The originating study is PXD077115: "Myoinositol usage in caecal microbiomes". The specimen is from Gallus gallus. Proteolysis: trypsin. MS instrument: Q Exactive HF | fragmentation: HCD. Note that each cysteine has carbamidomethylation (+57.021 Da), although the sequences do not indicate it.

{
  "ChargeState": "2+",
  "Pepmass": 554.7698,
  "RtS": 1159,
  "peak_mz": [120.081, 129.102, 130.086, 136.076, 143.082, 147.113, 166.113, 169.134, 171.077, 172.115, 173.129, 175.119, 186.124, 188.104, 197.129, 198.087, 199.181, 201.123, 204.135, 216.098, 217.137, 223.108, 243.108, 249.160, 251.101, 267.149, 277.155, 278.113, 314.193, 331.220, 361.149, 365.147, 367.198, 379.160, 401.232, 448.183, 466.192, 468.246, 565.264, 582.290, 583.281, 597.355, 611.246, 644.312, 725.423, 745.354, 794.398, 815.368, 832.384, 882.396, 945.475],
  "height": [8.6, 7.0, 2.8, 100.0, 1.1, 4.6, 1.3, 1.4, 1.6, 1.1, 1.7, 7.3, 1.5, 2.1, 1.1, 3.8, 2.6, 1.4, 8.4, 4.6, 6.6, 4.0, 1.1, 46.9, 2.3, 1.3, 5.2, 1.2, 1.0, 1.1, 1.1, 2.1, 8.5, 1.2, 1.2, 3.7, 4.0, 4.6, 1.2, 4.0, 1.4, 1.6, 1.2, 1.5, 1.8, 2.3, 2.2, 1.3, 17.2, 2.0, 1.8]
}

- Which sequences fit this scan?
  YISYNTYGK
Confidence in the match: 99%

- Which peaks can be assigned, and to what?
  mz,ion
136.076,immonium Y
249.160,a2
832.384,y7
367.198,y3
204.135,y2
129.102,y1-H2O
277.155,b2
468.246,y4
216.098,internal NT
147.113,y1
223.108,internal SY-CO
466.192,internal SYNT
582.290,y5
198.087,internal NT-H2O
130.086,y1-NH3
251.101,internal SY
745.354,y6
365.147,internal SYN
188.104,internal NT-CO
945.475,y8
173.129,internal IS-CO
186.124,y2-H2O
201.123,internal IS
565.264,y5-NH3
278.113,internal YN
379.160,internal YNT
361.149,internal YNT-H2O

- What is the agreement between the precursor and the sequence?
  The m/z calculates to 554.7691, so the error is +1.2 ppm.

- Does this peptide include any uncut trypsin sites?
  None.

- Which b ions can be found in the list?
  b2.

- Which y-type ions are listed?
  y1, y2, y3, y4, y5, y6, y7 and y8.